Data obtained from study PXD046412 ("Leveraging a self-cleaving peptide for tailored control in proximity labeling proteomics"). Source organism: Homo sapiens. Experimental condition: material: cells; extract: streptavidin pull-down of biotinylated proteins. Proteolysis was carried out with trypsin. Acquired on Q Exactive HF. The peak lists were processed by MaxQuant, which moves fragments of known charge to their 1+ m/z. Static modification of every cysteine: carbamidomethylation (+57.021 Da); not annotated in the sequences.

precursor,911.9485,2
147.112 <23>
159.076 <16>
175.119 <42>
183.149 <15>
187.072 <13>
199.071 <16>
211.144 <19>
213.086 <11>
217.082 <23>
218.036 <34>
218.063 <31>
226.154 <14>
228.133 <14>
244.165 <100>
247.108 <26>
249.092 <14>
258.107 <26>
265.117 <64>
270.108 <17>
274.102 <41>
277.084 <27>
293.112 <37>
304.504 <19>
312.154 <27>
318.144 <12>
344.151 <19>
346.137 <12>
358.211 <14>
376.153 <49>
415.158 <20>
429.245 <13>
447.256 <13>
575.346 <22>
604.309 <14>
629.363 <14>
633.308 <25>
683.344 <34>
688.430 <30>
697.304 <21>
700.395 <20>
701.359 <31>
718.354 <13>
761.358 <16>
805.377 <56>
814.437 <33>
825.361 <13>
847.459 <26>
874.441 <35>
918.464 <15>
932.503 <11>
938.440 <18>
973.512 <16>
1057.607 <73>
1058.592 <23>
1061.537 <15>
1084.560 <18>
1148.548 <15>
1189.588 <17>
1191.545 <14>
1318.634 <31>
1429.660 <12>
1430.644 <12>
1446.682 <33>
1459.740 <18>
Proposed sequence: EYASEGEPLFAGGSAIPK
Reliability: 90%
Close rivals: none
Modified residues: none
Formula: C82H123N19O28
Mass error: +2.2 ppm
Matched intensity: 30%
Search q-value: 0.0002
Neutral mass: 1821.882 Da
Residues whose order the peaks leave open: E1-Y2, S4-E7, P8-L9, G12-I16
Annotated peaks: 147.112 = y1, 226.154 = y2-18, 244.165 = y2, 265.117 = a2, 274.102 = internal-SEG, 293.112 = b2, 346.137 = b3-18, 358.211 = internal-PLF, 429.245 = internal-PLFA, 629.363 = y7, 700.395 = y8, 847.459 = y9, 1057.607 = y11, 1459.740 = y15